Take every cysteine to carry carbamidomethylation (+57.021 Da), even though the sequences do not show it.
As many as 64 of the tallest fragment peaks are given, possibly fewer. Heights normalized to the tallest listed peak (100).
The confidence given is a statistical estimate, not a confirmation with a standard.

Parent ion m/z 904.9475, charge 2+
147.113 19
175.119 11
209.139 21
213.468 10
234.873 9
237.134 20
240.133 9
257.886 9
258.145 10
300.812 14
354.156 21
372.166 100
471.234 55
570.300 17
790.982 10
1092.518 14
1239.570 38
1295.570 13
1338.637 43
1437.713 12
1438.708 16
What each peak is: 147.113 y1 +K; 1092.518 y10; 1239.570 y11 +F; 1338.637 y12 +V; 1437.713 y13 +V; 372.166 b3 +SFH; 471.234 b4 +V; 570.300 b5 +V; 354.156 b3-H2O; 209.139 internal HV-CO; 237.134 internal HV; 1438.708 y13 iso1
Likeliest peptide: SFHVVFDDSSNQSVLK
Confidence in the match: 0.90
Next best: none found
Modified residues: none | Theoretical neutral mass: 1807.8741 Da | Share of listed intensity explained: 80% | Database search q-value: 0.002 | Protein match: Carbonic anhydrase 1 (Ca1, B0BNN3) | Residues: 66-81 | Protein's organism: Rattus norvegicus | Neutral mass: 1807.880 Da

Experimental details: In terms of species, the sample is from Rattus norvegicus. Liver homogenized in sodium deoxycholate buffer, reduced/alkylated (TCEP, chloroacetamide), trypsin digested, SDB-RPS StageTip cleanup; nanoLC C18 120 min gradient, Q Exactive HF-X DDA top20 HCD positive mode; MaxQuant LFQ. Recorded for this sample: strain: Sprague-Dawley; material: liver; treatment: disulfiram; dose: 100 mg/kg body weight; medium: standard diet; time: 12 weeks. Proteolysis was carried out with trypsin. MS2 fragmentation method: HCD.